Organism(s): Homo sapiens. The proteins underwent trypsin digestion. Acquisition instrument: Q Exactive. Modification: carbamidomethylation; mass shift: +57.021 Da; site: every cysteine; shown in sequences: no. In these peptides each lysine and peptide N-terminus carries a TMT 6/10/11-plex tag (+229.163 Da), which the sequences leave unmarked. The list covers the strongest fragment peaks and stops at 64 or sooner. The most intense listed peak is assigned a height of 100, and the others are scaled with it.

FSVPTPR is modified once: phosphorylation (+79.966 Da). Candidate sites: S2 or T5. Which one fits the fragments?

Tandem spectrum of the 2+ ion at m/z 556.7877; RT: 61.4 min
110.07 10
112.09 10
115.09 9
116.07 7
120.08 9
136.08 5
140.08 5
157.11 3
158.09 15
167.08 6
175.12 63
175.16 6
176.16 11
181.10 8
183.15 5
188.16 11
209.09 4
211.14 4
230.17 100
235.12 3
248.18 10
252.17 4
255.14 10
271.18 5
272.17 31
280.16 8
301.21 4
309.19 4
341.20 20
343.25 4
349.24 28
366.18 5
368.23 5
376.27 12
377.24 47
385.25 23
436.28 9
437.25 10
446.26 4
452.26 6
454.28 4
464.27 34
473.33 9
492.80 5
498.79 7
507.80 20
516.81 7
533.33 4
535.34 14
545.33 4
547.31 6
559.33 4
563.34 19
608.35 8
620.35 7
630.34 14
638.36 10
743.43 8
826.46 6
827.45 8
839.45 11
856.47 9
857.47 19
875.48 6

The modification is on T5: FSVPT[Phospho]PR. The observation of b2 at 464.27 and b3 at 563.34 is consistent with T5 and inconsistent with S2.

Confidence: 0.99
What each peak is: 112.09 [imm R-NH3]; 120.08 [imm F]; 157.11 [y1-H2O]; 158.09 [y1-NH3]; 175.12 [y1]; 230.17 [intact tag]; 255.14 [y2-NH3]; 272.17 [y2]; 349.24 [a1]; 377.24 [b1]; 436.28 [a2]; 446.26 [b2-H2O]; 452.26 [y4-H3PO4]; 464.27 [b2]; 507.80 [precursor-H3PO4^2+]; 535.34 [a3]; 545.33 [b3-H2O]; 563.34 [b3]; 638.36 [y6-H3PO4]; 743.43 [b5-H3PO4]